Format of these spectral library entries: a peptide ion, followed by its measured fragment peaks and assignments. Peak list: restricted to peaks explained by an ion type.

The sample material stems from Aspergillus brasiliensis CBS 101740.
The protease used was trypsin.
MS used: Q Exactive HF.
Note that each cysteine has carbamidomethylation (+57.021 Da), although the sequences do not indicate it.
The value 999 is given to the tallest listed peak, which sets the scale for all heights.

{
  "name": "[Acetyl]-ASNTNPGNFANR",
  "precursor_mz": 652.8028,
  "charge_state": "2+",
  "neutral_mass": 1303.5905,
  "ions": {"990.472": [84, "y9"], "889.424": [214, "y8"], "872.398": [37, "y8-NH3"], "775.382": [999, "y7"], "758.357": [78, "y7-NH3"], "678.332": [93, "y6"], "621.309": [61, "y5"], "507.265": [84, "y4"], "416.179": [71, "b4"], "398.166": [102, "b4-H2O"], "388.195": [147, "y7++"], "370.172": [29, "internal TNPG"], "360.198": [74, "y3"], "315.130": [58, "b3"], "303.129": [34, "internal SNT"], "297.119": [77, "b3-H2O"], "289.161": [56, "y2"], "285.119": [103, "internal SNT-H2O"], "272.134": [29, "y2-NH3"], "269.124": [41, "internal NPG"], "216.098": [59, "internal NT"], "202.081": [147, "internal SN"], "201.086": [47, "b2"], "198.087": [57, "internal NT-H2O"], "184.071": [36, "internal SN-H2O"], "183.076": [38, "b2-H2O"], "175.118": [77, "y1"], "114.055": [71, "b1"]}
}
Conf.: high

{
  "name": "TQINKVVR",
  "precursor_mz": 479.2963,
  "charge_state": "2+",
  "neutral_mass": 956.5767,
  "ions": {"728.477": [874, "y6"], "615.397": [516, "y5"], "501.346": [142, "y4"], "420.256": [164, "y7-NH3++"], "373.256": [125, "y3"], "274.188": [188, "y2"], "230.113": [999, "b2"], "175.118": [434, "y1"], "86.097": [633, "imm L/I"], "84.081": [253, "imm K-NH3"], "74.061": [377, "a1"]}
}
Conf.: high